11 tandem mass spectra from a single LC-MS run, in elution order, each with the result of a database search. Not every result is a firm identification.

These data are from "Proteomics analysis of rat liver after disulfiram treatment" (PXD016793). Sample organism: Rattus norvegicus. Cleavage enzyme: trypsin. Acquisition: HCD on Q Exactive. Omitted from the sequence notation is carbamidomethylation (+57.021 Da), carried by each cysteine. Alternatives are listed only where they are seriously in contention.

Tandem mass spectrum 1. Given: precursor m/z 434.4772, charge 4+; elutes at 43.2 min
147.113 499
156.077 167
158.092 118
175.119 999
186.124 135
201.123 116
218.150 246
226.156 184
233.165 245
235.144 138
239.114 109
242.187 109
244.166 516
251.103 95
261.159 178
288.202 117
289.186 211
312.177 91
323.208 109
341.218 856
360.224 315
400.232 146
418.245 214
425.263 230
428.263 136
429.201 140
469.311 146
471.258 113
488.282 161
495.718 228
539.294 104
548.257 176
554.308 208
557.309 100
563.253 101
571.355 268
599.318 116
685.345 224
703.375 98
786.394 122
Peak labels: y1 147.113; y2-H2O 226.156; y2 244.166; y3-H2O 323.208; y3 341.218; b8-H2O²⁺ 429.201; y4 469.311; b9²⁺ 495.718; b5 548.257
Interpretation: (-18.01)-EGNHKPETDYLKPPK
How sure: long shot

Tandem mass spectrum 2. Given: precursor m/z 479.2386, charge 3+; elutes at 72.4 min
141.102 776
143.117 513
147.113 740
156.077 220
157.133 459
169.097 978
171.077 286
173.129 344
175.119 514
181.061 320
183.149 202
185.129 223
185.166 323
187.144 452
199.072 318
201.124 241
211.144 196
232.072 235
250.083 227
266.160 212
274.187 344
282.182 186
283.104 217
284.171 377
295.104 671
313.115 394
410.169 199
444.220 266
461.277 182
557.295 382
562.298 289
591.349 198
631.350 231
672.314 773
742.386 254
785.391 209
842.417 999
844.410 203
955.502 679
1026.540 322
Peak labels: int. PA-CO 141.102; y1 147.113; int. AL-CO 157.133; int. PA 169.097; a2 171.077; b2-H2O 181.061; int. AL 185.129; b2 199.072; y2-H2O 266.160; int. PAL 282.182; y2 284.171; b3-H2O 295.104; b3 313.115; b4 410.169; y4 557.295; y10²⁺ 562.298; y5 672.314; y6 785.391; y7 842.417; y8 955.502; y9 1026.540
Interpretation: (-18.01)-ESNPALGIDCLHK
How sure: likely

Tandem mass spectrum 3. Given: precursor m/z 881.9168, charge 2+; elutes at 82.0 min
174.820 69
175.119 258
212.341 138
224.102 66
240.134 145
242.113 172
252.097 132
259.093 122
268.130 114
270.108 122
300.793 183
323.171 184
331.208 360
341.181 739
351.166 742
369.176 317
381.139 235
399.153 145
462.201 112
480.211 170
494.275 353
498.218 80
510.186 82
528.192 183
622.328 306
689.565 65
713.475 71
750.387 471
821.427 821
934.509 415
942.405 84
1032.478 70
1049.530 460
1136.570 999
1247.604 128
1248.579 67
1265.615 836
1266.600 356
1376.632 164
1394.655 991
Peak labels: y1 175.119; a3 240.134; int. D(-18.01)AT-H2O 252.097; int. EE 259.093; b3 268.130; int. D(-18.01)AT 270.108; y3 331.208; a4 341.181; b4-H2O 351.166; b4 369.176; int. D(-18.01)ATE 399.153; b5-H2O 480.211; y4 494.275; b5 498.218; y5 622.328; y6 750.387; y7 821.427; y8 934.509; b9 942.405; y9 1049.530; y10 1136.570; y11-H2O 1247.604; y11-NH3 1248.579; y11 1265.615; y12-H2O 1376.632; y12 1394.655
Interpretation: VD(-18.01)ATEESDLAQQYGVR
How sure: likely
Lower-ranked matches: VDAT(-18.01)EESDLAQQYGVR [long shot]
Same sequence; the site is what is uncertain.
Protein: Protein disulfide-isomerase (P4hb, P04785); Residues: 84-99

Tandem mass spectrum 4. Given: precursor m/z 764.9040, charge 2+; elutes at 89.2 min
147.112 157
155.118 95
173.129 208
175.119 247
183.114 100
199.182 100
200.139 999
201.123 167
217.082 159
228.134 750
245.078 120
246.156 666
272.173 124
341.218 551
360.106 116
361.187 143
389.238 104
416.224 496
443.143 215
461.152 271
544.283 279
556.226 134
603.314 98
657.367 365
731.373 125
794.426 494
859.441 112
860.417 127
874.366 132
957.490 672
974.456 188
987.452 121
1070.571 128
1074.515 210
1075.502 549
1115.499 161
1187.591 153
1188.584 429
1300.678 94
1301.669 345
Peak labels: y1 175.119; a2 200.139; int. EN(+0.98)-CO 217.082; b2 228.134; int. EN(+0.98) 245.078; y2 246.156; b3 341.218; y3 361.187; y5 603.314; y6 731.373; y7 860.417; y8 974.456; y9 1075.502; y10 1188.584; y11 1301.669
Interpretation: NILLTNEQLEN(+0.98)AR
How sure: near certain
PTMs: deamidation on N11; Formula: C64H109N19O24; Monoisotopic mass: 1527.7893 Da; Share of listed intensity explained: 51%; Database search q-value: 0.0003; Protein: Sideroflexin-1 (Sfxn1, Q63965); Residues: 36-48

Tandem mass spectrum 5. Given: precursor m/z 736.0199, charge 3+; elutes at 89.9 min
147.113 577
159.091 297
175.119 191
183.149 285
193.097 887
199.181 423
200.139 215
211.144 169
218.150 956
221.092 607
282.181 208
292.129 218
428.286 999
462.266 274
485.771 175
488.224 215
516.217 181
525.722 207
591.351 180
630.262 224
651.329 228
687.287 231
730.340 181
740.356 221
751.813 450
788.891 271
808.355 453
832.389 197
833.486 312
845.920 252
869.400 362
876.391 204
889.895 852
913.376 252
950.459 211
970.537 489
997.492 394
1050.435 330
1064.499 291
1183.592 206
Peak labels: y1 147.113; imm. W 159.091; int. PI-CO 183.149; a2 193.097; y2-H2O 200.139; int. PI 211.144; y2 218.150; b2 221.092; int. PIA 282.181; b3 292.129; y4 428.286; y8²⁺ 485.771; a5 488.224; b5 516.217; b10²⁺ 525.722; y5 591.351; b6 630.262; b7 687.287; precursor-NH3³⁺ 730.340; b13²⁺ 751.813; y13²⁺ 788.891; b14²⁺ 808.355; y14²⁺ 845.920; b15²⁺ 889.895; b9 913.376; y8 970.537; b10 1050.435
Interpretation: GYASHNGPEHWHELYPIAK
How sure: near certain
PTMs: none; Formula: C102H140N28O28; Monoisotopic mass: 2205.0392 Da; Share of listed intensity explained: 75%; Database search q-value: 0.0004; Protein: Carbonic anhydrase 3 (Ca3, P14141); Residues: 6-24; Termini: one end was not made by the enzyme

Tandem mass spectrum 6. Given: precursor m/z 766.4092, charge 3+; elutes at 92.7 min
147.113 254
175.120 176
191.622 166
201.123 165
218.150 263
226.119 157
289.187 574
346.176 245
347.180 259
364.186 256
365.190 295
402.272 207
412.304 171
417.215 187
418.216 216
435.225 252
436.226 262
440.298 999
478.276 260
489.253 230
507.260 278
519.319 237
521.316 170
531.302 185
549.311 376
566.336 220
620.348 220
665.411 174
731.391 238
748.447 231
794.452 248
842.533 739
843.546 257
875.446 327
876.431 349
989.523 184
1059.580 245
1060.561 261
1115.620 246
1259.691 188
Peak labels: y1 147.113; y4-NH3²⁺ 201.123; a4 412.304; b4 440.298; y5 519.319; y11-H2O²⁺ 549.311; b6 665.411; b7 794.452; y8 842.533; y11 1115.620; y13 1259.691
Interpretation: RAVLPQENEGSGSEPLITGTLK at M+1
How sure: very likely
PTMs: none; Formula: C98H166N28O35; Monoisotopic mass: 2295.2070 Da; Share of listed intensity explained: 35%; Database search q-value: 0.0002; Protein: Protein AMBP (Ambp, Q64240); Residues: 204-225

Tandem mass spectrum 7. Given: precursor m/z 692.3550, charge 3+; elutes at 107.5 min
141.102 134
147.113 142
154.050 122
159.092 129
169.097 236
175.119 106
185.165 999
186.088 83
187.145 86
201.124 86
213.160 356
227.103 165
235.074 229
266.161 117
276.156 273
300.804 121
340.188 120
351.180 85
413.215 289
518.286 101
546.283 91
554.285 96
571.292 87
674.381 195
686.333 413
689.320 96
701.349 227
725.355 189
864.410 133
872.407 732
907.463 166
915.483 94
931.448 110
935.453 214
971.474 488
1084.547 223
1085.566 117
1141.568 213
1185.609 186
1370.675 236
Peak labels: imm. W 159.092; a2 185.165; int. GQ 186.088; int. LS 201.124; b2 213.160; int. SM(+15.99) 235.074; int. HK 266.161; y2 276.156; y3 413.215; y5 686.333; y6 872.407; y16²⁺ 931.448; y7 971.474; y8 1084.547; b11-H2O 1085.566; y9 1185.609; y11 1370.675
Interpretation: VLSM(+15.99)TGVGQTLVWCLHKE at M+1
How sure: near certain
PTMs: oxidation on M4; Formula: C91H148N24O27S2; Monoisotopic mass: 2073.0387 Da; Share of listed intensity explained: 61%; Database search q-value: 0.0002; Protein: GTP cyclohydrolase 1 feedback regulatory protein (Gchfr, P70552); Residues: 67-84

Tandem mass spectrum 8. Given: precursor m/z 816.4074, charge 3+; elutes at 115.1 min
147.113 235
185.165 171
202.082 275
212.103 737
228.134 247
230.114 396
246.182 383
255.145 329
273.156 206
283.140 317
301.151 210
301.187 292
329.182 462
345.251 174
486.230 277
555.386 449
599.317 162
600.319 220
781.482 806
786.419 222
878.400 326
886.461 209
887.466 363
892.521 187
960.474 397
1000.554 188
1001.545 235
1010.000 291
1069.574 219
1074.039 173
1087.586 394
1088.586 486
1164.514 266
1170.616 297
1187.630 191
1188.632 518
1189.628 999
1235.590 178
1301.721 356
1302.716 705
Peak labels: y1 147.113; b3 202.082; y2 246.182; a4 273.156; b4-H2O 283.140; b4 301.151; y3 345.251; y5 555.386; y7 781.482; y8-NH3 892.521; y16²⁺ 960.474; y17²⁺ 1010.000; y9 1069.574; y18²⁺ 1074.039; b11 1164.514; y10 1170.616
Interpretation: GGSVQVLEDQELTCQPEPLVVK with a sodium ion in place of a proton (+21.982 Da); the site is not settled
How sure: very likely
Protein: Methanethiol oxidase (Selenbp1, Q8VIF7); Residues: 358-379

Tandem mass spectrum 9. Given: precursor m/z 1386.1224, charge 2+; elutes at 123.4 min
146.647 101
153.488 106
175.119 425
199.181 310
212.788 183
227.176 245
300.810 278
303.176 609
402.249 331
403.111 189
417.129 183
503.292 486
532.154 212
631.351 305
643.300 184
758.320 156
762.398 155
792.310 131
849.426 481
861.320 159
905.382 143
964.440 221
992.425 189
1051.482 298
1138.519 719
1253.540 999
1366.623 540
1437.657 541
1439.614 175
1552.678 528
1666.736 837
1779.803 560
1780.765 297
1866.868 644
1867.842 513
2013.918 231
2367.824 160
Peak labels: y1 175.119; a2 199.181; b2 227.176; y2 303.176; y3 402.249; int. DGDD 403.111; int. EDGD 417.129; y4 503.292; y5 631.351; b6 643.300; b7 758.320; y6 762.398; y7 849.426; b8 905.382; y8 964.440; b9 992.425; y9 1051.482; y10 1138.519; y11 1253.540; y12 1366.623; y13 1437.657; y14 1552.678; y15 1666.736; y16 1779.803; y17 1866.868; y18 2013.918
Interpretation: LLEDGDDFSLNDALDSSN(+0.98)SMQTVQR
How sure: near certain
PTMs: deamidation on N18; Formula: C113H179N31O48S; Monoisotopic mass: 2770.2239 Da; Share of listed intensity explained: 82%; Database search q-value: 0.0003; Protein: Keratin, type I cytoskeletal 18 (Krt18, Q5BJY9); Residues: 376-400

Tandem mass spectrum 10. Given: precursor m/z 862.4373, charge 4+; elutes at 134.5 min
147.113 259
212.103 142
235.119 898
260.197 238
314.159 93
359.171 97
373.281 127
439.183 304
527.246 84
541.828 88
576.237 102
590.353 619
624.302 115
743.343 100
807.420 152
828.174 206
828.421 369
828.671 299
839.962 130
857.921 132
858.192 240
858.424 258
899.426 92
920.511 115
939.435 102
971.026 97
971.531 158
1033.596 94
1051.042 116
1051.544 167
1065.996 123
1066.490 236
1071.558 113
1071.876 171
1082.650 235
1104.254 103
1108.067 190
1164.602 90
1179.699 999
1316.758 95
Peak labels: y1 147.113; int. PN 212.103; b2 235.119; y2 260.197; b3-H2O 314.159; int. PNF 359.171; y3 373.281; int. PPEN(+0.98) 439.183; int. PEN(+0.98)GK 527.246; y9²⁺ 541.828; b5 576.237; y10²⁺ 590.353; int. PPEN(+0.98)GK 624.302; b7-H2O 743.343; y28⁴⁺ 828.174; y28⁴⁺ iso1 828.421; y28⁴⁺ iso2 828.671; y14²⁺ 839.962; y16²⁺ 971.026; y16²⁺ iso1 971.531; y17²⁺ 1051.042; y17²⁺ iso1 1051.544; b18²⁺ 1065.996; b18²⁺ iso1 1066.490; y9 1082.650; y18²⁺ 1108.067; y19²⁺ 1164.602; y10 1179.699; y11 1316.758
Interpretation: HPPEN(+0.98)GKPNFLNCYVSQFHPPQIEIELLK
How sure: very likely
PTMs: deamidation on N5; Formula: C158H236N40O45S; Monoisotopic mass: 3445.7129 Da; Share of listed intensity explained: 81%; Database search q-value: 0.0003; Protein: Beta-2-microglobulin (B2m, P07151); Residues: 33-61

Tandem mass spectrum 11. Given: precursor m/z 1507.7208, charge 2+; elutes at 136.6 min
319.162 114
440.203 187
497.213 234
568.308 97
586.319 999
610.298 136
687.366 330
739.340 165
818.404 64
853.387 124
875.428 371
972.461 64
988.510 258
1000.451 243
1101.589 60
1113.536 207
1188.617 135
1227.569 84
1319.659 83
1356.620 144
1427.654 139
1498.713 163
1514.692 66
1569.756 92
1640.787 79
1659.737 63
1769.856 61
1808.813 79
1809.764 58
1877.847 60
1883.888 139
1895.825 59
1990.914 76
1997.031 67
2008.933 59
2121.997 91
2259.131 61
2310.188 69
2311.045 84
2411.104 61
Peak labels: y3 319.162; y6-H2O 568.308; y6 586.319; y7 687.366; y8 818.404; b8-NH3 853.387; y9 875.428; y10 988.510; b9-NH3 1000.451; y11 1101.589; b10-NH3 1113.536; y12 1188.617; b11-NH3 1227.569; y13 1319.659; b12-NH3 1356.620; b13-NH3 1427.654; precursor-NH3²⁺ 1498.713; b14-NH3 1514.692; y15 1569.756; y16 1640.787; y17 1769.856; b16-NH3 1808.813; y18 1883.888; b17-NH3 1895.825; b18-NH3 2008.933; b19-NH3 2121.997; b22-NH3 2411.104
Interpretation: GVFH(+15.99)GIENFINEASYMSILGMTPGLGDK at M+1
How sure: very likely
PTMs: oxidation on H4; Formula: C134H205N33O42S2; Monoisotopic mass: 3012.4361 Da; Share of listed intensity explained: 77%; Protein: Glutamate dehydrogenase 1, mitochondrial (Glud1, P10860); Residues: 275-302